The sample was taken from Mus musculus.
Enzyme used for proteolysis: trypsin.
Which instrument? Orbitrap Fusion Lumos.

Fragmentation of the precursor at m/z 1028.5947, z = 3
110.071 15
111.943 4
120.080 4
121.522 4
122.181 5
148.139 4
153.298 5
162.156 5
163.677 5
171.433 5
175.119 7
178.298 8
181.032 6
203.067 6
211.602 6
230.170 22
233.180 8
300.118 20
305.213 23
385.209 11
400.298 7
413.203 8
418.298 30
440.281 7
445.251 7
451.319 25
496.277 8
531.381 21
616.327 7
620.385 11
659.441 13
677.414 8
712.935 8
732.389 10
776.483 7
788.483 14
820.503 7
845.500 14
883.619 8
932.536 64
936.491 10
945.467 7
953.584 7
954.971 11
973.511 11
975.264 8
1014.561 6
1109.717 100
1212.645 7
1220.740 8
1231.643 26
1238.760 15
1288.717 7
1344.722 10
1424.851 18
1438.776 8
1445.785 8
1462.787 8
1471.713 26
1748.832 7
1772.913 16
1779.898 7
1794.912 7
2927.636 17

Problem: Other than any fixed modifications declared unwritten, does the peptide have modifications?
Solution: Yes. To report: a TMTpro tag on the N-terminus, a TMTpro tag on K19 and a TMTpro tag on K20.

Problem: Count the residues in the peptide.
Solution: Length: 20 residues.

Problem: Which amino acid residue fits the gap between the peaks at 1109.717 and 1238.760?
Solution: Gap of 129.043 observed, consistent with residue mass 129.043 for glutamate (E).

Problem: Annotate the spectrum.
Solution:
- y1, 451.319
- y2, 883.619
- y4, 1109.717
- y5, 1238.760
- y7, 1424.851
- y7^2, 712.935
- b1, 418.298
- b2, 531.381
- b3, 659.441
- b4, 788.483
- b5, 845.500
- b6, 932.536
- b9, 1231.643
- b10, 1344.722
- b11, 1445.785
- y5-H2O, 1220.740
- internal SD, 203.067
- internal PSD, 300.118
- internal PSDI, 413.203
- tag ion, 305.213

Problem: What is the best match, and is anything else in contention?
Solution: (+304.21)-LLQEGSPSDITTLSVEPEK(+304.21)K(+304.21)
Estimated confidence: firm, 99%

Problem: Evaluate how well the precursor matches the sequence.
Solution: m/z calculated: 1028.5934. Resulting error: +1.3 ppm.

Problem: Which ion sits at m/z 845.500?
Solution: For m/z 845.500, the assignment is b5: the first 5 residues (LLQEG), charge 1+.